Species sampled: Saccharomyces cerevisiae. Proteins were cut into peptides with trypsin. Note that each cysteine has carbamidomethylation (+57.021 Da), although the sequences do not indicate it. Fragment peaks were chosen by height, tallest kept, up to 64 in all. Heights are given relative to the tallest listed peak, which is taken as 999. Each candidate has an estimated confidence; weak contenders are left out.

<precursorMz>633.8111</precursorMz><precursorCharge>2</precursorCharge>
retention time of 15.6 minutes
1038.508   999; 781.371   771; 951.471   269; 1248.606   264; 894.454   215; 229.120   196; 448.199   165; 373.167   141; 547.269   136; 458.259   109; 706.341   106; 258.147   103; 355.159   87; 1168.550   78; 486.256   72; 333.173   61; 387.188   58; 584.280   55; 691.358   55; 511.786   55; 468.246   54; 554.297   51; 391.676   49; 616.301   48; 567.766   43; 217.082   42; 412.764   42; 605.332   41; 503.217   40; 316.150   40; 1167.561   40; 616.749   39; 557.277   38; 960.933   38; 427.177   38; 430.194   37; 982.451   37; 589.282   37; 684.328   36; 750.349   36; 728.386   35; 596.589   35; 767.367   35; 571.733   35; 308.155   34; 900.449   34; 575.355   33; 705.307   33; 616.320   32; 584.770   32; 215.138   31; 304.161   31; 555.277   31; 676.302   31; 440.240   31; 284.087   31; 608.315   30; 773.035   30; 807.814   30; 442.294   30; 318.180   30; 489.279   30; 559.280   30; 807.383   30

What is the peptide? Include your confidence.
VESGLFSVDGEK (prob. 99%)

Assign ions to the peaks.
333.17 → y3
448.20 → y4
547.27 → y5
781.37 → y7
894.45 → y8
951.47 → y9
1038.51 → y10
1167.56 → y11
584.28 → y11 2+
229.12 → b2
316.15 → b3
373.17 → b4
486.26 → b5
258.15 → y2-H2O
430.19 → y4-H2O
616.30 → y6-H2O
355.16 → b4-H2O
468.25 → b5-H2O
458.26 → a5
217.08 → int. ES
318.18 → int. GLF
387.19 → int. ESGL

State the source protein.
Sphingoid long chain base kinase 4 (LCB4, Q12246), residues 581 to 592.